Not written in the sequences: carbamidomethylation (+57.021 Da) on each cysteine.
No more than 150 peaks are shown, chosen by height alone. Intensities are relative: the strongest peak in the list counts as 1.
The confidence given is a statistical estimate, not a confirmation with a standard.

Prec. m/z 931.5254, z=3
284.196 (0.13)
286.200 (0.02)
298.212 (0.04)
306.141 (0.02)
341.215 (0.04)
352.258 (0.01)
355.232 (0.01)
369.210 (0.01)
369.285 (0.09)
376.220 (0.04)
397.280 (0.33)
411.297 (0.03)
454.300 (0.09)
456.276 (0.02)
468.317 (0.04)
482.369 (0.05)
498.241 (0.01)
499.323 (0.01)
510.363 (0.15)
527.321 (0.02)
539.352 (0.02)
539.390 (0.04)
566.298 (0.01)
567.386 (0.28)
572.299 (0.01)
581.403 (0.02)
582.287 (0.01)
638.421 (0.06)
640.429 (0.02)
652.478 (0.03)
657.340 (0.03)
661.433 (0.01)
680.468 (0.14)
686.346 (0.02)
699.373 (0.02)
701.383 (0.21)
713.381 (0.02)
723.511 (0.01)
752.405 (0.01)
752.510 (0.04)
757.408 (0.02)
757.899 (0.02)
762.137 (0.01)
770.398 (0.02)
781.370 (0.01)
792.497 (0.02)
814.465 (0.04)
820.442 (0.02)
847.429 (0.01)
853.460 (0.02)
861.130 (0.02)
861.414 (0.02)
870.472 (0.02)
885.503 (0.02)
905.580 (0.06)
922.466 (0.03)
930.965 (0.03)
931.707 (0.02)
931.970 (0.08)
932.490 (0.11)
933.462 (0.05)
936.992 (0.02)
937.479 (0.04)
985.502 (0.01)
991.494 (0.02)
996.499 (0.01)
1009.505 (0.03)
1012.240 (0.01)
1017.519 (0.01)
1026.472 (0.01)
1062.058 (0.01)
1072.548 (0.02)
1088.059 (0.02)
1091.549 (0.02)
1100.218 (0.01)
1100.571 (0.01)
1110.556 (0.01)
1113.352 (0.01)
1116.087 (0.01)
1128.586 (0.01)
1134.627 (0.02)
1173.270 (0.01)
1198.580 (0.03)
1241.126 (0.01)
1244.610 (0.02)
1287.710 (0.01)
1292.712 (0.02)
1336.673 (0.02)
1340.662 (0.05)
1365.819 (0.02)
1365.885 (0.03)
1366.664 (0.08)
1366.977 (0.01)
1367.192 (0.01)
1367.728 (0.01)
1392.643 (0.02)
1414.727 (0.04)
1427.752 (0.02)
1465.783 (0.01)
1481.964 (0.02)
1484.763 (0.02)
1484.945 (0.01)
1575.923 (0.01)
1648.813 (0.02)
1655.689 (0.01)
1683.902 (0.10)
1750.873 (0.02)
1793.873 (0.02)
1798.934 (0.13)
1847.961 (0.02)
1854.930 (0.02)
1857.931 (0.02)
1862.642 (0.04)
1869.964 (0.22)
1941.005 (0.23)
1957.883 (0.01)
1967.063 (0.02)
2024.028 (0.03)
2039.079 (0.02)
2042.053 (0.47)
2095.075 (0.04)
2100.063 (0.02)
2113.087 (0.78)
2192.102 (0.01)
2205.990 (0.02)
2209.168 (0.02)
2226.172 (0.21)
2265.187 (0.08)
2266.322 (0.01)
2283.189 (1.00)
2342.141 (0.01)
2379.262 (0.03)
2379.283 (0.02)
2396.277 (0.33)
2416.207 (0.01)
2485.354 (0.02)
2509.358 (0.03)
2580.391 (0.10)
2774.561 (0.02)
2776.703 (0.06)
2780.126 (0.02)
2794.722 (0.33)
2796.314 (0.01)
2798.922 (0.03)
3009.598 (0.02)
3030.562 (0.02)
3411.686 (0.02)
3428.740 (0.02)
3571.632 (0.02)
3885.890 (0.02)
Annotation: y3 376.220; y6 701.383; y7 814.465; y8 885.503; y11^2 657.340; y12 1414.727; y13^2 757.408; y15 1683.902; y16 1798.934; y17 1869.964; y18 1941.005; y19 2042.053; y20 2113.087; y21 2226.172; y22 2283.189; y23 2396.277; y24 2509.358; y25 2580.391; b3 284.196; b4 397.280; b5 510.363; b6 567.386; b7 680.468; y19-18 2024.028; y20-18 2095.075; y22-18 2265.187; y23-17 2379.262; b10-18 905.580; a4 369.285; a5 482.369; a6 539.390; a7 652.478; int IAL 298.212; int ALIG 355.232; int IALI 411.297
Leading candidate: VIALIGIATAADGLVTQYHALPVETQK
Est. probability: 99%
Lower-ranked matches: none found
Modifications: none
Molecular formula: C127H210N32O38
Share of listed intensity explained: 66%
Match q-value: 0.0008
Protein match: Palmitoyl-protein thioesterase ABHD10, mitochondrial (Abhd10, Q6PE15)
Taxon: Mus musculus
Observed mass: 2791.554 Da

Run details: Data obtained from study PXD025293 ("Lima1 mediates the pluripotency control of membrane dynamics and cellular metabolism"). The sample was taken from Mus musculus. Digest: trypsin. These spectra were measured on timsTOF Pro. Peaks come from MaxQuant's processed lists, in which most multiply charged fragments are given as 1+.